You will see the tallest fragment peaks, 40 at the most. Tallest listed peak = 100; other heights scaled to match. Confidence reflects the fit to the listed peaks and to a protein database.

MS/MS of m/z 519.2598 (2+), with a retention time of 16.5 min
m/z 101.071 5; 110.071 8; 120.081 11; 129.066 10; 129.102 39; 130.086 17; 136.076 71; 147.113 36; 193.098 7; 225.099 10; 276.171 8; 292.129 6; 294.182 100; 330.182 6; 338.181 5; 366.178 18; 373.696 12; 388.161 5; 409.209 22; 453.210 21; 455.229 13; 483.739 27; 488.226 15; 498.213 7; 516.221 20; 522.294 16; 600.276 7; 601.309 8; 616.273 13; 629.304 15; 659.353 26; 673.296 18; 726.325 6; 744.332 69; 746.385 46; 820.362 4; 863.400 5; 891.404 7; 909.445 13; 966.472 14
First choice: AGYSHIDFK
Certainty: near certain
Lower-ranked matches: none in contention
PTMs: none; Monoisotopic mass: 1036.4978 Da; Precursor mass error: +7.0 ppm; Intensity explained: 93%; Backbone bonds with an ion: 8 of 8; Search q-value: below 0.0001; From protein: Small ribosomal subunit protein uS3 (rps3, Q6LXE7); Protein positions: 27-35; Measured neutral mass: 1036.505 Da
Interpreted peaks:
mz,ion
294.182,y2
136.076,imm Y
744.332,b7
746.385,y6
129.102,y1-H2O
147.113,y1
483.739,y8^2
659.353,y5
409.209,y3
453.210,internal-SHID
516.221,b5
366.178,internal-HID
130.086,y1-NH3
522.294,y4
488.226,a5
629.304,b6
966.472,y8
909.445,y7
455.229,y7^2
373.696,y6^2
120.081,imm F
225.099,internal-SH
129.066,b2
601.309,a6
276.171,y2-H2O
110.071,imm H
498.213,b5-H2O
891.404,b8
292.129,b3
726.325,b7-H2O
330.182,y5^2
101.071,a2
388.161,internal-YSH
338.181,internal-SHI

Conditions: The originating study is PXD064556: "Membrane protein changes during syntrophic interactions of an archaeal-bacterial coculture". The study covers Nitratidesulfovibrio vulgaris str. Hildenborough and Methanococcus maripaludis S2. Recorded for this sample: treatment: monoculture; material: whole cells; medium: CCMA medium, anaerobic, 37 °C; time: stationary phase. Digestion protease: trypsin. How were the spectra acquired? On Orbitrap Exploris 480, using HCD.